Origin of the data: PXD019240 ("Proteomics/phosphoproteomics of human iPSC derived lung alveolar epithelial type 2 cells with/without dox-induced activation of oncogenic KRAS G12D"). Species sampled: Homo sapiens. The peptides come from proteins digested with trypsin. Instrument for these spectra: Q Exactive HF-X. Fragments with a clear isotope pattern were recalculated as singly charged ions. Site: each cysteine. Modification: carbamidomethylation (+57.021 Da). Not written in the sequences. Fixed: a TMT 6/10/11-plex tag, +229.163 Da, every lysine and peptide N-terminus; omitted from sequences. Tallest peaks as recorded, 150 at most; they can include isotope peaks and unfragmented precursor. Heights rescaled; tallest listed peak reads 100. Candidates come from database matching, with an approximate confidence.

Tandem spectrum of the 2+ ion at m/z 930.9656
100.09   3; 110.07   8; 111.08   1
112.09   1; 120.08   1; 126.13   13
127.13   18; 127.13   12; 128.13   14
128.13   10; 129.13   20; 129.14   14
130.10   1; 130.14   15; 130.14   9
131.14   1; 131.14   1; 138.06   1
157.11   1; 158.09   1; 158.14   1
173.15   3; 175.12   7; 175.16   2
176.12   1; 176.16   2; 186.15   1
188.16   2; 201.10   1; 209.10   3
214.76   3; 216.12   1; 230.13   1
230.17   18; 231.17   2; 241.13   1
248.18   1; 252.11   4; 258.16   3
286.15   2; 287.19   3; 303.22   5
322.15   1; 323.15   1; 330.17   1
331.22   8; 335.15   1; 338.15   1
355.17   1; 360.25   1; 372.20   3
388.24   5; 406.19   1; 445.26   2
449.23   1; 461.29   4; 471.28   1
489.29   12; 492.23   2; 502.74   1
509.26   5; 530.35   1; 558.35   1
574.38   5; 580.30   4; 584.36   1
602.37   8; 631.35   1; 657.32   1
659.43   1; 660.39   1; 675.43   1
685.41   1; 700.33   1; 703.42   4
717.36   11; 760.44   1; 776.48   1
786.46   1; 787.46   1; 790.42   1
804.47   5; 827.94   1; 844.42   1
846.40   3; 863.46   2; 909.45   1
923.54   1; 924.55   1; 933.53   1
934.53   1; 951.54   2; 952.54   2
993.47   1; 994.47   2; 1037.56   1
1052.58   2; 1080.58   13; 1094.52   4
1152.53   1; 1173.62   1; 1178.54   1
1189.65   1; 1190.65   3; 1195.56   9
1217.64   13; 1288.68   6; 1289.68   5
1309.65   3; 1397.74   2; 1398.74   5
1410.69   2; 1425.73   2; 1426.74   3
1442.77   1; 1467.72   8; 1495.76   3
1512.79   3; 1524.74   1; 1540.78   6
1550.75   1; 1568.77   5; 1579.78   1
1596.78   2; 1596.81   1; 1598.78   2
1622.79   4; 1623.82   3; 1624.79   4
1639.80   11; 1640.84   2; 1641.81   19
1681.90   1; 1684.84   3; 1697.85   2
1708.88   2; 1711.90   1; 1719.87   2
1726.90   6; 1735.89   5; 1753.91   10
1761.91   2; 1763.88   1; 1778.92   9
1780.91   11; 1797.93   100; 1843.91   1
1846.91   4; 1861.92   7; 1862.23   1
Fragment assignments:
129.13 → reporter
127.13 → reporter
230.17 → intact tag
130.14 → reporter
129.14 → reporter
128.13 → reporter
1080.58 → b8
126.13 → reporter
1217.64 → b9
489.29 → b3
127.13 → reporter
717.36 → y6-CH4SO
128.13 → reporter
1195.56 → y10-CH4SO
130.14 → reporter
331.22 → b1
602.37 → b4
110.07 → H immonium
175.12 → y1
1288.68 → b10
303.22 → a1
1289.68 → b10 iso1
388.24 → b2
574.38 → a4
509.26 → y4-CH4SO
804.47 → b6
703.42 → b5
1094.52 → y9-CH4SO
461.29 → a3
580.30 → y5-CH4SO
258.16 → y2-CH4SO
846.40 → y7-CH4SO
372.20 → y3-CH4SO
1052.58 → a8
231.17 → intact tag iso1
952.54 → b7 iso1
951.54 → b7
1397.74 → a11
1425.73 → b11
112.09 → R-NH3 immonium
924.55 → a7 iso1
923.54 → a7
1189.65 → a9
993.47 → y8-CH4SO
157.11 → y1-H2O
471.28 → b3-H2O
685.41 → b5-H2O
675.43 → a5
786.46 → b6-H2O
584.36 → b4-H2O
131.14 → reporter
934.53 → b7-H2O iso1
323.15 → int(AHN)
322.15 → y2
933.53 → b7-H2O
360.25 → a2
131.14 → reporter
776.48 → a6
338.15 → int(EHA)
111.08 → H immonium iso1
176.12 → y1 iso1
158.09 → y1-NH3
120.08 → F immonium
Assignment: TGTITTFEHAHNM[Oxidation]R, very strong, 99%
Chemical formula: C76[13C]4H126N23[15N]O25S
Monoisotopic mass: 1859.9151 Da
Error: +0.8 ppm
Matched intensity: 51%
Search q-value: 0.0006
Stretches of unproven order: none